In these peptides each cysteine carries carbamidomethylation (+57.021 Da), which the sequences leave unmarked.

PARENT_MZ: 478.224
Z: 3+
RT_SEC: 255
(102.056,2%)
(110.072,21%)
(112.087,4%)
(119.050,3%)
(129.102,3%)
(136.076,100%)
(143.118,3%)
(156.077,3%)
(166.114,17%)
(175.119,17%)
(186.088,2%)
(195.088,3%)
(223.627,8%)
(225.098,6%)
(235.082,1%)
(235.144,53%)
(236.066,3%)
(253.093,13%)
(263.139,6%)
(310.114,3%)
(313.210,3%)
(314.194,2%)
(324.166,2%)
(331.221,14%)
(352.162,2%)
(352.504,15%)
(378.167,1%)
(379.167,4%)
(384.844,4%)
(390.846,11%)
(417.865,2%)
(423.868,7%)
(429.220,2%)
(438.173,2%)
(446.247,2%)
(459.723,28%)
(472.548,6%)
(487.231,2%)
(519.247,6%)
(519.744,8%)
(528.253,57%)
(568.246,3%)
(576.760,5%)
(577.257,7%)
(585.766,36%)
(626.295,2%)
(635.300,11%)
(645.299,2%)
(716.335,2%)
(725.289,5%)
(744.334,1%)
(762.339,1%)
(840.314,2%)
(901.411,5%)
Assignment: YVDHGQASEDRR - 0.99
PTMs: none
Elemental formula: C58H89N21O22
Explained intensity: 92%
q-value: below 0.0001
Protein's organism: Myxococcus xanthus
Neutral mass: 1431.650 Da
Order not fixed by the main ion series: G5-E9
Assigned peaks: 102.056 imm E; 110.072 imm H; 112.087 imm R-NH3; 136.076 imm Y; 166.114 y2++; 175.119 y1; 186.088 internal GQ; 195.088 internal HG; 223.627 y3++; 225.098 internal DH-CO; 235.144 a2; 253.093 internal DH; 263.139 b2; 310.114 internal DHG; 313.210 y2-H2O; 314.194 y2-NH3; 331.221 y2; 352.162 internal VDH; 352.504 y9+++; 378.167 b3; 390.846 y10+++; 423.868 y11+++; 429.220 y3-NH3; 438.173 internal DHGQ; 446.247 y3; 459.723 y8++; 472.548 prec-NH3+++; 519.247 y9-H2O++; 519.744 y9-NH3++; 528.253 y9++; 576.760 y10-H2O++; 577.257 y10-NH3++; 585.766 y10++; 626.295 y11-H2O++; 635.300 y11++; 645.299 y5-NH3; 716.335 y6-NH3; 901.411 y8-NH3

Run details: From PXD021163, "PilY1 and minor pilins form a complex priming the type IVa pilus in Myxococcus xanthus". Sample organism: Myxococcus xanthus DK 1622. The sample: strain: DK1622 derivative. Peptides were generated by digestion with trypsin. The experiment used Q Exactive as its mass spectrometer.